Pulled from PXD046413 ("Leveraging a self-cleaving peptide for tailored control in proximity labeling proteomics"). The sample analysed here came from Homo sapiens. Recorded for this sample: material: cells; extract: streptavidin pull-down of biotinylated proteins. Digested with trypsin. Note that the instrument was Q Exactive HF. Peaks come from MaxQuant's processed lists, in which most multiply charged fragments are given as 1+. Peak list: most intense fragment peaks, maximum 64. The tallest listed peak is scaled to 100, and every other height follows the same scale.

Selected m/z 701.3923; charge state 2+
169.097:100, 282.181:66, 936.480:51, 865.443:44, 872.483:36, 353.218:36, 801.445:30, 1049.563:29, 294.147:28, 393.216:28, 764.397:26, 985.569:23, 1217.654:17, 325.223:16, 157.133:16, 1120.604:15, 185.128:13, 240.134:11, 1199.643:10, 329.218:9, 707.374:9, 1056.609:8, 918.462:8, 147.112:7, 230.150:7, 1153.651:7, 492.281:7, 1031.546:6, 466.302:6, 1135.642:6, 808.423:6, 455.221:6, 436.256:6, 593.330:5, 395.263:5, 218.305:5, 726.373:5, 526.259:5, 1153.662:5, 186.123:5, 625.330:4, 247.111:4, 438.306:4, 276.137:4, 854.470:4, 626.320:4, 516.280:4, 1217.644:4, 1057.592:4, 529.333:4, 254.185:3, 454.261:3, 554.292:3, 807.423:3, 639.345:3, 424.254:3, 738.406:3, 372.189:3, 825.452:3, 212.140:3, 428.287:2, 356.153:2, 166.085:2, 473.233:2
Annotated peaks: 147.112 (y1 +K); 294.147 (y2 +M(ox)); 393.216 (y3 +V); 492.281 (y4 +V); 593.330 (y5 +T); 707.374 (y6 +N); 764.397 (y7 +G); 865.443 (y8 +T); 936.480 (y9 +A); 1049.563 (y10 +L); 1120.604 (y11 +A); 1217.654 (y12 +P); 185.128 (b2 +LA); 282.181 (b3 +P); 353.218 (b4 +A); 466.302 (b5 +L); 230.150 (y2-CH4SO); 276.137 (y2-H2O); 329.218 (y3-CH4SO); 428.287 (y4-CH4SO); 529.333 (y5-CH4SO); 801.445 (y8-CH4SO); 872.483 (y9-CH4SO); 918.462 (y9-H2O); 985.569 (y10-CH4SO); 1031.546 (y10-H2O); 516.280 (y10-H2O++); 1056.609 (y11-CH4SO); 1153.651 (y12-CH4SO); 1199.643 (y12-H2O); 157.133 (a2); 254.185 (a3); 325.223 (a4); 438.306 (a5); 169.097 (internal AP); 240.134 (internal APA); 247.111 (internal VM(ox)); 372.189 (internal GNTV)
Peptide candidates:
1. LAPALATGNTVVM(ox)K	99%
Formula: C61H108N16O19S | Calculated mass: 1400.7697 Da | Share of listed intensity explained: 87% | Protein match: Aldehyde dehydrogenase X, mitochondrial (ALDH1B1, P30837) | Protein positions: 196-209 | Order not shown by the fragments: L1-A2